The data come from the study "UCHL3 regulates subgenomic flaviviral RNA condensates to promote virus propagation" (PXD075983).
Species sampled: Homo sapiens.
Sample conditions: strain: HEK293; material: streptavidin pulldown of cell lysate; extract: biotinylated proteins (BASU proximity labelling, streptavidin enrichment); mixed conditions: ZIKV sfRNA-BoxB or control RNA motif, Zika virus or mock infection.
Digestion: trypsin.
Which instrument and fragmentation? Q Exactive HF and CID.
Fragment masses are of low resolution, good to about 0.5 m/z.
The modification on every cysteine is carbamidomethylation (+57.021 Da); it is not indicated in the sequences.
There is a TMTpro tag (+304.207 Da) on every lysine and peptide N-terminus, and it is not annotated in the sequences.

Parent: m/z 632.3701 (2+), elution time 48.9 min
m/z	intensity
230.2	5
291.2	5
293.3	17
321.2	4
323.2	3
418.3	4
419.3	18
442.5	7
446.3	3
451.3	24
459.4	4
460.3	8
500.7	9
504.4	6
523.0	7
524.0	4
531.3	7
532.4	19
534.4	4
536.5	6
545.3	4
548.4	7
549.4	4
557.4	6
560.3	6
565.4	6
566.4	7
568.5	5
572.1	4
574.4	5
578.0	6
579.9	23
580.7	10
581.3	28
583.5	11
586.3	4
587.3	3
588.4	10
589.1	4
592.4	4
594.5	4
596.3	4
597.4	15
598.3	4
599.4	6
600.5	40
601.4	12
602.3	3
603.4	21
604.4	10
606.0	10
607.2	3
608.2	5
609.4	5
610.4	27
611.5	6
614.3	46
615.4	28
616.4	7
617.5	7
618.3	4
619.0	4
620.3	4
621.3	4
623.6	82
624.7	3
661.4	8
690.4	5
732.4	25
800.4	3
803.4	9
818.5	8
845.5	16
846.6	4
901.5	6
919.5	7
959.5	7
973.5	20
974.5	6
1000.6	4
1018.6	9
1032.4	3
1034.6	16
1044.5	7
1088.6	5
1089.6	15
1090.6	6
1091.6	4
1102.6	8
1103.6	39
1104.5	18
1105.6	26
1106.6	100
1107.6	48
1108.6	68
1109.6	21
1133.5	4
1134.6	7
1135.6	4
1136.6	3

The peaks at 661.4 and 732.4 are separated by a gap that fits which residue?
They sit 71.0 apart, and that matches alanine (A) (residue mass 71.0).

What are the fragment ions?
419.3	b1+
446.3	y4+
504.4	a2+
532.4	b2+
574.4	y5+
586.3	b3-NH3+
603.4	b3+
604.4	b3+ iso1
623.6	precursor-H2O++
661.4	y6+
690.4	b4+
732.4	y7+
800.4	b5-H2O+
818.5	b5+
845.5	y8+
846.6	y8+ iso1
901.5	b6-H2O+
919.5	b6+
1000.6	b7-H2O+
1018.6	b7+
1089.6	b8+
1090.6	b8+ iso1

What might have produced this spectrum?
{"NIASQTVAR": "secure, 99%"}